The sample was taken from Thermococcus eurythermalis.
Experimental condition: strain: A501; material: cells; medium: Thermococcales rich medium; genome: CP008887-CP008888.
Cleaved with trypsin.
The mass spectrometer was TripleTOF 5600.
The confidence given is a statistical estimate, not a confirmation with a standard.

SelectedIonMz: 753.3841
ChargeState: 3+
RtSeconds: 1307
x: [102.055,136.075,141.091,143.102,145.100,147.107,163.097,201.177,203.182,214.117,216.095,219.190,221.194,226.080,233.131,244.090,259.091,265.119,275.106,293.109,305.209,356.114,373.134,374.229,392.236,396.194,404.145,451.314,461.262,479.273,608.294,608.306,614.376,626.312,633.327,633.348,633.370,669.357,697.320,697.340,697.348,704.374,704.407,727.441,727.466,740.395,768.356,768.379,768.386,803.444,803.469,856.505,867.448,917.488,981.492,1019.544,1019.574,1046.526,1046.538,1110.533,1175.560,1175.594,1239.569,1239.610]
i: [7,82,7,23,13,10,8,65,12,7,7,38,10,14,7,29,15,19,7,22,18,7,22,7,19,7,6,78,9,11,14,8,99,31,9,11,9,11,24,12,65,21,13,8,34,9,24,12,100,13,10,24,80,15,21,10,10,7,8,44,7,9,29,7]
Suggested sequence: [iTRAQ8plex]-SSM[Oxidation]AAVNEEYELYK[iTRAQ8plex] [firm]
Mods: an iTRAQ 8-plex tag on the N-terminus, oxidation on M3 and an iTRAQ 8-plex tag on K14; Error: -4.1 ppm; Matched intensity: 64%; Backbone bonds with an ion: 13 of 13; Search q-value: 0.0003; Order taken from the database: none
Labelled peaks:
imm E 102.055
imm Y 136.075
VN internal 214.117
NE-CO internal 216.095
NE-H2O internal 226.080
NE internal 244.090
EE internal 259.091
cleaved tag 305.209
NEE internal 373.134
b1 392.236
y1 451.314
b2-H2O 461.262
b2 479.273
b3-H2O 608.306
y2 614.376
b3 626.312
b4-CH4SO 633.348
b4 697.348
y3 727.466
b5 768.386
y4 856.505
b6 867.448
b7-CH4SO 917.488
b7 981.492
y5 1019.574
b8-CH4SO 1046.538
b8 1110.533
b9 1239.569